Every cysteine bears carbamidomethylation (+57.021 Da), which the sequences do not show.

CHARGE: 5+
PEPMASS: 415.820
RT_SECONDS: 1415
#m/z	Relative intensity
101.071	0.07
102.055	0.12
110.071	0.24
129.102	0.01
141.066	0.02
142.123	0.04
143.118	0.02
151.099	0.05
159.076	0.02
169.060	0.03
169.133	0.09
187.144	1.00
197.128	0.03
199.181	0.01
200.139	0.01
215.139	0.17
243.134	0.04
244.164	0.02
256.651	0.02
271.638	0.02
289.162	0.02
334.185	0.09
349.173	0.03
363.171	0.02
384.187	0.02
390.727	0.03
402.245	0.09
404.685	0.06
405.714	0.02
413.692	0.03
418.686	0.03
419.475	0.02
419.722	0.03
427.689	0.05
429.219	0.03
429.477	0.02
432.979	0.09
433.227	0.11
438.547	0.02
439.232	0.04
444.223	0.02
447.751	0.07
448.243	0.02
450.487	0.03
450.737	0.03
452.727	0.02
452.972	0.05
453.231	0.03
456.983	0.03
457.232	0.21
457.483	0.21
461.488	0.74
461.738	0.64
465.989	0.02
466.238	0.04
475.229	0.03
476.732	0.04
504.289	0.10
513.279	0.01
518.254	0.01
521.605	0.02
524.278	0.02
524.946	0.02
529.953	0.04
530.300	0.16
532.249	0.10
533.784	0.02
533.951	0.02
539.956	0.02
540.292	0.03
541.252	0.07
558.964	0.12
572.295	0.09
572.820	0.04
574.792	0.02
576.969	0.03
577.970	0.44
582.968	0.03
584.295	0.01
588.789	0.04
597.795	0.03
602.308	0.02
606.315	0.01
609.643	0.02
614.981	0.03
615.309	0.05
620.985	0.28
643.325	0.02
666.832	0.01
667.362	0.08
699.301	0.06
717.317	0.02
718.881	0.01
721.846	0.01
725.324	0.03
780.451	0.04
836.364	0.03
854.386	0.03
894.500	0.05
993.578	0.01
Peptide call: TIEGSGRTEHINIHQLRN (0.99)
Molecular formula: C86H143N31O29
Matched intensity: 45%
Cleavages seen: 12 of 17
Source protein: Hematopoietic lineage cell-specific protein (HCLS1, P14317)
Location: 42-59
Species: Homo sapiens
Fragment assignments: 101.071 imm Q; 102.055 imm E; 110.071 imm H; 187.144 a2; 197.128 b2-H2O; 215.139 b2; 243.134 int IE; 289.162 y2; 334.185 y5 2+; 390.727 y6 2+; 402.245 y3; 439.232 y7-NH3 2+; 444.223 int GRTE; 447.751 y7 2+; 504.289 y8 2+; 513.279 y4-NH3; 529.953 y13 3+; 530.300 y4; 558.964 y14 3+; 572.820 y9 2+; 577.970 y15 3+; 620.985 y16 3+; 667.362 y5; 780.451 y6

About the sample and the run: The material is from Homo sapiens. The technique used to fragment the peptides was HCD.